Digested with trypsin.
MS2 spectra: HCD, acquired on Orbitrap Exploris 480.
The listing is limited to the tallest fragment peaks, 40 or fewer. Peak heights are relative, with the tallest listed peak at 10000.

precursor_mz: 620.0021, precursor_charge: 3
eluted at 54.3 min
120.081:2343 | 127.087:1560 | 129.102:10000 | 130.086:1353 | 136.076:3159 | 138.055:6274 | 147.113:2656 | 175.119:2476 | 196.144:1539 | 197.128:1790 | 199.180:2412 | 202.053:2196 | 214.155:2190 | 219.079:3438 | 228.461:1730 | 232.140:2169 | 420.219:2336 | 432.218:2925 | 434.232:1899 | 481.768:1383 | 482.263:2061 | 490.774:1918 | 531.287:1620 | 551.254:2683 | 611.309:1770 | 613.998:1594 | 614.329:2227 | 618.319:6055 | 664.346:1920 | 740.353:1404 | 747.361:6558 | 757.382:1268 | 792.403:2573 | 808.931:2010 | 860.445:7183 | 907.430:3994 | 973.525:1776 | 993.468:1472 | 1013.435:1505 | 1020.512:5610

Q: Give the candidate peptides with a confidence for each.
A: QLKEEEKILESVAEGR
Estimated confidence: firm
Alternative assignments: -

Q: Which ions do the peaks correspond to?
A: 175.119 -> y1; 214.155 -> a2; 232.140 -> y2; 432.218 -> y4; 434.232 -> b7-H2O++; 482.263 -> b4-NH3; 490.774 -> b8-H2O++; 531.287 -> y5; 611.309 -> b5-NH3; 613.998 -> precursor-H2O+++; 614.329 -> precursor-NH3+++; 618.319 -> y6; 740.353 -> b6-NH3; 747.361 -> y7; 808.931 -> y14++; 860.445 -> y8; 973.525 -> y9
Likely co-fragmented peptide: AM[Oxidation]LDQLMGTSR [z=2] - 219.079 -> b2; 420.219 -> y4; 664.346 -> y6; 792.403 -> y7; 907.430 -> y8; 1020.512 -> y9